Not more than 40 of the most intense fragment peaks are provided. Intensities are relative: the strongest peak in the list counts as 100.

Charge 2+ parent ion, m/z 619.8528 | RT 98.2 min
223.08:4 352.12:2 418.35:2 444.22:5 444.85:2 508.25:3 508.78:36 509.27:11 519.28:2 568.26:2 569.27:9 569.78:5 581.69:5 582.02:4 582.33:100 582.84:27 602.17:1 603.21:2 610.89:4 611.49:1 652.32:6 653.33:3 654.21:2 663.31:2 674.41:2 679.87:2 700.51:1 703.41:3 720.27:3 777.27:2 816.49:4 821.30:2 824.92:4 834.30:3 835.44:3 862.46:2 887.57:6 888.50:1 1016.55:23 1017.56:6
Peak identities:
m/z 223.08: y2 +FG
m/z 352.12: y3 +E
m/z 720.27: y7
m/z 418.35: b1 +(tmtpro)-I
m/z 519.28: b2 +T
m/z 703.41: b4 +PS
m/z 816.49: b5 +L
m/z 887.57: b6 +A
m/z 1016.55: b7 +E
m/z 610.89: prec-H2O(2+)
m/z 888.50: b6 isotope
m/z 1017.56: b7 isotope
Interpretation: (tmtpro)-ITPSLAEFG (0.90)
Modifications: a TMTpro tag on the N-terminus; Elemental formula: C51[13C]7H92N10[15N]2O17; Calculated monoisotopic mass: 1237.6879 Da; Explained intensity: 20%; Bonds covered: 6 of 8; Observed mass: 1237.691 Da; Cleavage: one end was not made by the enzyme; Residues whose order the peaks leave open: P3-S4, F8-G9

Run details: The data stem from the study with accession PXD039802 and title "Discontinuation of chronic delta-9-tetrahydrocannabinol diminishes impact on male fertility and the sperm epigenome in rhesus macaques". Sample from Macaca mulatta. Sample conditions: run type: fraction series; material: seminal fluid; mixed conditions: pre-THC, moderate THC, heavy THC and post-discontinuation samples plus pooled reference. Enzymatic digestion was performed using trypsin. The mass spectrometer was Orbitrap Fusion. Fragment m/z values are accurate only to about 0.5.